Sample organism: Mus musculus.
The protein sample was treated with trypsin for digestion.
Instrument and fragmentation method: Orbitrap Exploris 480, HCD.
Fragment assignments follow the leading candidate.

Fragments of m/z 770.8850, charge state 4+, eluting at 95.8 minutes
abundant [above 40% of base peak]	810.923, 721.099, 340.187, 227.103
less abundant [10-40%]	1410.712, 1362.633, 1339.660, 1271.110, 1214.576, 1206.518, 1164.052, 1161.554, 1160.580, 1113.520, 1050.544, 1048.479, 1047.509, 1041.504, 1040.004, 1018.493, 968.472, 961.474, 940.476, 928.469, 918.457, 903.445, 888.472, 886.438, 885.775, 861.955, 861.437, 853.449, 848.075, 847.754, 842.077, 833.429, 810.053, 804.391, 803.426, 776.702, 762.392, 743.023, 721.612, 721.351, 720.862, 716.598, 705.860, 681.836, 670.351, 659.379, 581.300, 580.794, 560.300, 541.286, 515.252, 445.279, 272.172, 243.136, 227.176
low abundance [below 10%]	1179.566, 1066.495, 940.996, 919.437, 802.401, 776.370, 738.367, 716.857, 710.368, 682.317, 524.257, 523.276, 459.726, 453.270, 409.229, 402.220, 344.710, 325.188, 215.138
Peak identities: 445.279 is y(4), 560.300 is y(5), 803.426 is y(7), 402.220 is y(7)++, 918.457 is y(8), 459.726 is y(8)++, 1047.509 is y(9), 524.257 is y(9)++, 1160.580 is y(10), 580.794 is y(10)++, 1362.633 is y(12), 681.836 is y(12)++, 1041.504 is y(18)++, 1113.520 is y(20)++, 1164.052 is y(21)++, 776.370 is y(21)+++, 1214.576 is y(22)++, 810.053 is y(22)+++, 1271.110 is y(23)++, 847.754 is y(23)+++, 928.469 is y(25)+++, 720.862 is y(26)++++, 903.445 is b(17)++, 515.252 is y(9)-H2O++, 340.187 is int. PEL, 453.270 is int. PELL, 581.300 is y(10)++ 13C
Interpretation: LSPELLTTGSFETKDVSDIEDDKDGIQK [99%]
PTMs: none; Formula: C132H214N32O52; Precursor error: +0.8 ppm; Bond coverage: 15 of 27; Neutral mass: 3079.511 Da; Stretches of unproven order: L1-S2, E4-L5, G9-S10, F11-V16, D22-K23, G25-K28